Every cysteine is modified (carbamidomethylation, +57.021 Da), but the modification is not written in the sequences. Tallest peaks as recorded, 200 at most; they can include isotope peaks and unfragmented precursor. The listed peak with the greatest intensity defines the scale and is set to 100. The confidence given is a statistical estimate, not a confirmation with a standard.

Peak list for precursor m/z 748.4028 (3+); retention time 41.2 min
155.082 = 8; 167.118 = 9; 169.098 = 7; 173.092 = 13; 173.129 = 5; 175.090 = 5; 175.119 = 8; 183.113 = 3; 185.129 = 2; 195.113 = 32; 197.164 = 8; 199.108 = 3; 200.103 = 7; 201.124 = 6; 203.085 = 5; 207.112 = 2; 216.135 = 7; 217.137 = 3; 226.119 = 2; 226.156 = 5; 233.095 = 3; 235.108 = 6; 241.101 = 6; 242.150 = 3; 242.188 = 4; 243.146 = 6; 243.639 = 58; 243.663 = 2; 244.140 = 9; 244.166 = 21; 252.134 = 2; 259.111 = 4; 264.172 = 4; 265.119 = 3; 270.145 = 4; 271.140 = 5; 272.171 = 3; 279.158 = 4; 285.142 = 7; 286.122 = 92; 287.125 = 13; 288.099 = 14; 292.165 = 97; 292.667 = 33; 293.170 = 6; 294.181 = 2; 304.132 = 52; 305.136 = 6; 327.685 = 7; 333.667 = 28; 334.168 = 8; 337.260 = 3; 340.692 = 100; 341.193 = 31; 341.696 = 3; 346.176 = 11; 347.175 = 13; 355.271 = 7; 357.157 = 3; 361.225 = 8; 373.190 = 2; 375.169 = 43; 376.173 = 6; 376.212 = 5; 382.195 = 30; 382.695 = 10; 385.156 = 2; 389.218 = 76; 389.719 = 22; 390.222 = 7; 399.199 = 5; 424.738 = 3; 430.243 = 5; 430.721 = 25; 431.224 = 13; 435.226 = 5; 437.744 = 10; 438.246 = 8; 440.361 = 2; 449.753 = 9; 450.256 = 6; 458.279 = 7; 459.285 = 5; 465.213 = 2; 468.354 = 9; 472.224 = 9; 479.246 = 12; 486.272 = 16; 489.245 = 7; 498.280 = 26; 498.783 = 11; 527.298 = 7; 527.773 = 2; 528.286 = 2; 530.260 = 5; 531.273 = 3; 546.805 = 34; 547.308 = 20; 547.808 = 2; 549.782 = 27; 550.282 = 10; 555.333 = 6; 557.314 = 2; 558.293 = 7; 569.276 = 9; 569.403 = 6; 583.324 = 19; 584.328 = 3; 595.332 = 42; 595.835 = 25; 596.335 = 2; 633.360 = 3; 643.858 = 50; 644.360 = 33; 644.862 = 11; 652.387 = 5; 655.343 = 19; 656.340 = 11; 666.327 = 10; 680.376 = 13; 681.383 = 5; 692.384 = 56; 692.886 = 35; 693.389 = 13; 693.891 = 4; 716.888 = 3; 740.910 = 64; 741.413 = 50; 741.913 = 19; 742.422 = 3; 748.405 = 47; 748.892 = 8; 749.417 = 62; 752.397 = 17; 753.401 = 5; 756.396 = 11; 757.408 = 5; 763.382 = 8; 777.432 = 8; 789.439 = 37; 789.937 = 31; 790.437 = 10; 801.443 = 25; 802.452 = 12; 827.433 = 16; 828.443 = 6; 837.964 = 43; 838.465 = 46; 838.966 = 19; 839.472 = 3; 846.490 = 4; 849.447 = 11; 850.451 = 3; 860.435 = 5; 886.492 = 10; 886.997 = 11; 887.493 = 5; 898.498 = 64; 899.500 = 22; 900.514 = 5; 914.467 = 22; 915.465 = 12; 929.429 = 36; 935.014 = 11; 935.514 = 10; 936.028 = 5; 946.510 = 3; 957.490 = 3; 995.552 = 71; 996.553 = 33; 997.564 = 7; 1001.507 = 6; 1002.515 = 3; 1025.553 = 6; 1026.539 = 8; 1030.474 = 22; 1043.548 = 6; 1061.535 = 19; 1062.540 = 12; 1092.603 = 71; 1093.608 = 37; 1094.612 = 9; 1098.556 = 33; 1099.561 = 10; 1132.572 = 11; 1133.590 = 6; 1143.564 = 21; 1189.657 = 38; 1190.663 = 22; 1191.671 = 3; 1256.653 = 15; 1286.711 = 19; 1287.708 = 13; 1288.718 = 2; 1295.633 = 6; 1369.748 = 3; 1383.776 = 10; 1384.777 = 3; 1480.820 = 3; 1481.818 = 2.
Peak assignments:
mz,ion
244.166,y2 +PK
633.360,y6
801.443,y8 +PA
898.498,y9 +P
449.753,y9++
995.552,y10 +P
498.280,y10++
1092.603,y11 +P
546.805,y11++
1189.657,y12 +P
595.332,y12++
1286.711,y13 +P
643.858,y13++
692.384,y14++ +P
1480.820,y15 +P
740.910,y15++
789.439,y16++ +P
837.964,y17++ +P
886.492,y18++ +P
935.014,y19++ +P
173.092,b2 +AT
304.132,b3 +M
375.169,b4 +A
472.224,b5 +P
569.276,b6 +P
666.327,b7 +P
763.382,b8 +P
860.435,b9 +P
957.490,b10 +P
226.156,y2-H2O
155.082,b2-H2O
286.122,b3-H2O
357.157,b4-H2O
1133.590,b12-H2O
347.175,a4
748.405,prec+++
167.118,int PP-CO
169.098,int AP
175.090,int MA-CO
195.113,int PP
203.085,int MA
216.135,int SK
233.095,int TM
292.165,int PPP
389.218,int PPPP
486.272,int PPPPP
583.324,int PPPPPP
287.125,b3-H2O iso1
293.170,int PPP iso1
305.136,b3 iso1
376.173,b4 iso1
390.222,int PPPP iso1
450.256,y9++ iso1
498.783,y10++ iso1
547.308,y11++ iso1
547.808,y11++ iso2
584.328,int PPPPPP iso1
595.835,y12++ iso1
596.335,y12++ iso2
644.360,y13++ iso1
644.862,y13++ iso2
692.886,y14++ iso1
693.389,y14++ iso2
693.891,y14++ iso3
741.413,y15++ iso1
741.913,y15++ iso2
789.937,y16++ iso1
790.437,y16++ iso2
802.452,y8 iso1
838.465,y17++ iso1
838.966,y17++ iso2
839.472,y17++ iso3
886.997,y18++ iso1
887.493,y18++ iso2
899.500,y9 iso1
935.514,y19++ iso1
996.553,y10 iso1
997.564,y10 iso2
1093.608,y11 iso1
1094.612,y11 iso2
1190.663,y12 iso1
1191.671,y12 iso2
1287.708,y13 iso1
1288.718,y13 iso2
1481.818,y15 iso1
Putative peptide: ATMAPPPPPPPPPPPPASSSKPK, 99%
Modifications: none
Calculated mass: 2242.1820 Da
Error: +2.0 ppm
Share of listed intensity explained: 61%
Backbone bonds with an ion: 16 of 22
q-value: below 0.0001
Residues whose order the peaks leave open: A1-T2, P16-A17, S18-K21, P22-K23

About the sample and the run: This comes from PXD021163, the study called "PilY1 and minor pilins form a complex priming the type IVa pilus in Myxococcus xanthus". The sample was sourced from Myxococcus xanthus DK 1622. Protein cleavage by trypsin. Acquisition was done on Q Exactive.